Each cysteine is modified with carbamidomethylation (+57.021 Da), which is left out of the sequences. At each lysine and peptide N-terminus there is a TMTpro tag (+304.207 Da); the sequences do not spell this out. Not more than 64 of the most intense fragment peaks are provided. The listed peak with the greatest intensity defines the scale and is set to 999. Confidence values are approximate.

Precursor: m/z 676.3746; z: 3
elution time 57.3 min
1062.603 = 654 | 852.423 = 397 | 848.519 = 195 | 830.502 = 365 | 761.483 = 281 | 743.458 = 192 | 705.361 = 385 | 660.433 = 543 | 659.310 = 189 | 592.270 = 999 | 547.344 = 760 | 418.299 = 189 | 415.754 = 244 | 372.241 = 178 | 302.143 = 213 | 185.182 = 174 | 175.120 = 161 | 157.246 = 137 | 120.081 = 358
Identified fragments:
175.120 → y(1) +R
592.270 → y(6)
705.361 → y(7) +L
852.423 → y(8) +F
418.299 → b(1) +I
547.344 → b(2) +E
660.433 → b(3) +I
761.483 → b(4) +T
848.519 → b(5) +S
1062.603 → b(7) +VD
302.143 → y(3)-17
743.458 → b(4)-18
830.502 → b(5)-18
120.081 → imm. F
Peptide matches:
- IEITSVDLFLGSESGR	near certain
Calculated mass: 2026.0907 Da | Bonds covered: 10 of 15 | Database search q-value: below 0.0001 | Species: Mus musculus | Precursor neutral mass: 2026.102 Da | Residues the ladder does not order: V6-D7, G11-G15

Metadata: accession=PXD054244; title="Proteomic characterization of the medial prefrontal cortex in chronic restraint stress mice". The sample was prepared from Mus musculus. Recorded for this sample: material: medial prefrontal cortex. Enzymatic digestion was performed using trypsin. The peptides were measured on Orbitrap Fusion Lumos.